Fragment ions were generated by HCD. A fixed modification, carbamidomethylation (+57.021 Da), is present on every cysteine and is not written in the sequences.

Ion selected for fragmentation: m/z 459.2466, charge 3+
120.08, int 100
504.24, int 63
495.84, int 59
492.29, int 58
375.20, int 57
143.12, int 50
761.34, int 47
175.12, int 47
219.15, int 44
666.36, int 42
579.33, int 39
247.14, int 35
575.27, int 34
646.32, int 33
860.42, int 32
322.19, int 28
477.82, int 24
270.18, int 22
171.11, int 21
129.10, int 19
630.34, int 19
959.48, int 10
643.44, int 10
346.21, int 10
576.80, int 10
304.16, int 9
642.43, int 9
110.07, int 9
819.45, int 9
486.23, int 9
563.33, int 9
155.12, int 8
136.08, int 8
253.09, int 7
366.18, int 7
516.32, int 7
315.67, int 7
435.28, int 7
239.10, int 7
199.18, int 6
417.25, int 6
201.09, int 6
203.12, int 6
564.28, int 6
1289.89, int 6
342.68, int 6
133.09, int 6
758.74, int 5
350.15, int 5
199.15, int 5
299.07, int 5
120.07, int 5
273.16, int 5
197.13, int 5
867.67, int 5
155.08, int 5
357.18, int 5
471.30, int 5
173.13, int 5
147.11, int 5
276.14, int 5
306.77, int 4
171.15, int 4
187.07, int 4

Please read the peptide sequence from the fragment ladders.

The precursor has m/z 459.2466 and charge 3+, which gives a neutral mass of 1374.718 Da.

The y series is read from the C-terminus and starts from water plus a proton (19.018):
y1 175.12: +156.10 = R
y2 304.16: +129.04 = E
y3 375.20: +71.04 = A
y4 504.24: +129.04 = E
y5 575.27: +71.03 = A
y6 646.32: +71.05 = A
y7 761.34: +115.02 = D
y8 860.42: +99.08 = V
y9 959.48: +99.06 = V
Last y ion to MH+: 416.25 = unidentified residues

b ladder, read from the N-terminal end, beginning with a proton (1.007):
b2 171.11: +170.10 = maybe A + V, or G + L/I; order not shown
b3 270.18: +99.07 = V
b4 417.25: +147.07 = F
b5 516.32: +99.07 = V

Result: [gap 170.10]VFVVDAAEAER, incomplete where a mass is shown.

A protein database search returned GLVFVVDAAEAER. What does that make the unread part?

170.10: GL, 170.106 by calculation
The whole peptide comes to 1374.714 Da, against 1374.718 measured.

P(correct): 99%
Ions assigned: {"120.08": "immonium F", "143.12": "a2", "171.11": "b2", "171.15": "int VV-CO", "175.12": "y1", "187.07": "int DA", "199.15": "int VV", "201.09": "int AE", "219.15": "int VF-CO", "247.14": "int VF", "270.18": "b3", "304.16": "y2", "346.21": "int VFV", "357.18": "int VDAA", "375.20": "y3", "417.25": "b4", "486.23": "y4-H2O", "504.24": "y4", "516.32": "b5", "575.27": "y5", "646.32": "y6", "761.34": "y7", "860.42": "y8", "959.48": "y9"}